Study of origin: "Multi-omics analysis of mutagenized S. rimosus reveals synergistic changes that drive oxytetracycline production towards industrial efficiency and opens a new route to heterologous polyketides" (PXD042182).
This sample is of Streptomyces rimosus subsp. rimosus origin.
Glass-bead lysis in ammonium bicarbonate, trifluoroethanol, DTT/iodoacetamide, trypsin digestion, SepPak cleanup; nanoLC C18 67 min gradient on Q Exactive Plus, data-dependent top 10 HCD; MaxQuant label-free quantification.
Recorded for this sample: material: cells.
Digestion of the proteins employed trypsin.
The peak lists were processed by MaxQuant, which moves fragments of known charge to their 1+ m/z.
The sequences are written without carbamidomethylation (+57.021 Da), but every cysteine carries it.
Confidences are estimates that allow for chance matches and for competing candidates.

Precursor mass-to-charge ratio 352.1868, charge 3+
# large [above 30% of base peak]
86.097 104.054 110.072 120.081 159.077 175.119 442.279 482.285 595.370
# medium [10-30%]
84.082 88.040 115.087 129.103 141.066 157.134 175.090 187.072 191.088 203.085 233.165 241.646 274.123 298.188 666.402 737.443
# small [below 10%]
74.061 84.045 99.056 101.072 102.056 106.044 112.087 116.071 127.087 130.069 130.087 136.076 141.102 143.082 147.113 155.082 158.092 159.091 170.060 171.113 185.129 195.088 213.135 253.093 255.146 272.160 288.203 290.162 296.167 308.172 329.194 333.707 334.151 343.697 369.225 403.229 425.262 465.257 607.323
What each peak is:
175.119,y1+ +R
288.203,y2+ +L
425.262,y3+ +H
213.135,y3++
482.285,y4+ +G
241.646,y4++
595.370,y5+ +I
298.188,y5++
666.402,y6+ +A
333.707,y6++
737.443,y7+ +A
369.225,y7++
187.072,b2+ +DA
158.092,y1-NH3+
465.257,y4-NH3+
88.040,a1+
159.077,a2+
115.087,int AA-CO
143.082,int AA
157.134,int AI-CO
171.113,int IG
175.090,int AM-CO
185.129,int AI
195.088,int GH
203.085,int AM
274.123,int AMA
308.172,int IGH
86.097,imm(L/I)
104.054,imm(M)
110.072,imm(H)
112.087,imm(R-NH3)
Suggested sequence: DAMAAIGHLR [99%]
Mods: none; Elemental formula: C44H75N15O13S; Share of listed intensity explained: 67%; Bond coverage: 8 of 9; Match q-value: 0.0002; Taxon: Streptomyces rimosus